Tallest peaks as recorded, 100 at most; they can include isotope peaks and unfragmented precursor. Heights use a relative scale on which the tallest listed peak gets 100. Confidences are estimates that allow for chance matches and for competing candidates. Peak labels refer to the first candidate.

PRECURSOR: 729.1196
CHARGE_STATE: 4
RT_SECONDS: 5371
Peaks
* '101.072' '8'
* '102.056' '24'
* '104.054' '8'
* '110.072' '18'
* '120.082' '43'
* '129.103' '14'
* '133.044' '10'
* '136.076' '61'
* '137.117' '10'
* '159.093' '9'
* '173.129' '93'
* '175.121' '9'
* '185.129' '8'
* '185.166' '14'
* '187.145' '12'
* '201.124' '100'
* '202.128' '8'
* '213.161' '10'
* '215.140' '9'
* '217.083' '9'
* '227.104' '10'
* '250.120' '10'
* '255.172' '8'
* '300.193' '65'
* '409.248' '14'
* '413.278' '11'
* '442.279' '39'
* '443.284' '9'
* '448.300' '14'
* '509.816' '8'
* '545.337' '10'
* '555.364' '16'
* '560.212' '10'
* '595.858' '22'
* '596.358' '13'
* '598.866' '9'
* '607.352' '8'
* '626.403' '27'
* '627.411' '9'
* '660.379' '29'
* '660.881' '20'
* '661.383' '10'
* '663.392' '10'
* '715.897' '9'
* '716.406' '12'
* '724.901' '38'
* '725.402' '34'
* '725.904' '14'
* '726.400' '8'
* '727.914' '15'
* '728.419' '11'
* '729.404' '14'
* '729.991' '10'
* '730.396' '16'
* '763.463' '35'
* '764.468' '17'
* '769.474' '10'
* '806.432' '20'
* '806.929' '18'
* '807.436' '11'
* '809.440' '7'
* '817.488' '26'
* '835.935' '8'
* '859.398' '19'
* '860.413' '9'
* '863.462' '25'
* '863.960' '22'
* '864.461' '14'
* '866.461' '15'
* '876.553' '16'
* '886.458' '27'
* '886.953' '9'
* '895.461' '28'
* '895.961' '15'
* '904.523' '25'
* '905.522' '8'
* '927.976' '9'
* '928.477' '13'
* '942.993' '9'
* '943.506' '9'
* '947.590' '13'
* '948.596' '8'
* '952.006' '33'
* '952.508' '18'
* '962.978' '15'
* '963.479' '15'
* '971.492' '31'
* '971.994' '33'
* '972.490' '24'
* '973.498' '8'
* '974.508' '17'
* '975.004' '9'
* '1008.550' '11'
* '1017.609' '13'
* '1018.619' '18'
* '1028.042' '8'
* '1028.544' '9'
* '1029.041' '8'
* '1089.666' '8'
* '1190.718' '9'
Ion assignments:
175.121: y1
442.279: y4
555.364: y5
626.403: y6
763.463: y7
876.553: y8
947.590: y9
1018.619: y10
509.816: y10^2
1089.666: y11
545.337: y11^2
1190.718: y12
595.858: y12^2
660.379: y13^2
724.901: y14^2
806.432: y15^2
863.462: y16^2
927.976: y17^2
971.492: y18^2
1028.042: y19^2
201.124: b2
300.193: b3
413.278: b4
859.398: b8
715.897: y14-H2O^2
962.978: y18-NH3^2
173.129: a2
185.129: internal AL
185.166: internal LV-CO
213.161: internal LV
217.083: internal SE
102.056: immonium E
110.072: immonium H
133.044: immonium C(cam)
136.076: immonium Y
202.128: b2 13C
443.284: y4 13C
596.358: y12^2 13C
627.411: y6 13C
660.881: y13^2 13C
661.383: y13^2 13C2
725.402: y14^2 13C
725.904: y14^2 13C2
726.400: y14^2 13C3
764.468: y7 13C
806.929: y15^2 13C
807.436: y15^2 13C2
863.960: y16^2 13C
864.461: y16^2 13C2
928.477: y17^2 13C
948.596: y9 13C
963.479: y18-NH3^2 13C
971.994: y18^2 13C
972.490: y18^2 13C2
1028.544: y19^2 13C
1029.041: y19^2 13C2
Proposed peptide: SLVLGDNC(+57.02)LSENYEETAAALHALPGLR (confidence 0.99)
Molecular formula: C125H201N35O43S; Error: +5.3 ppm; Protein: Transforming growth factor beta activator LRRC33 (NRROS, Q86YC3); Position in protein: 109-135; Neutral mass: 2912.449 Da; Residues whose order the peaks leave open: S1-L2, G5-C8, P24-L26

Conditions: Organism of origin: Homo sapiens. Recorded for this sample: extract: whole proteome; method: triplex SILAC (light/medium/heavy), basic reversed-phase fractionation, Q Exactive; silac mix: light DMSO, medium lenalidomide 1 uM, heavy lenalidomide 10 uM; fraction: 15. Proteolytic enzyme: trypsin. Fragment ions were generated by HCD.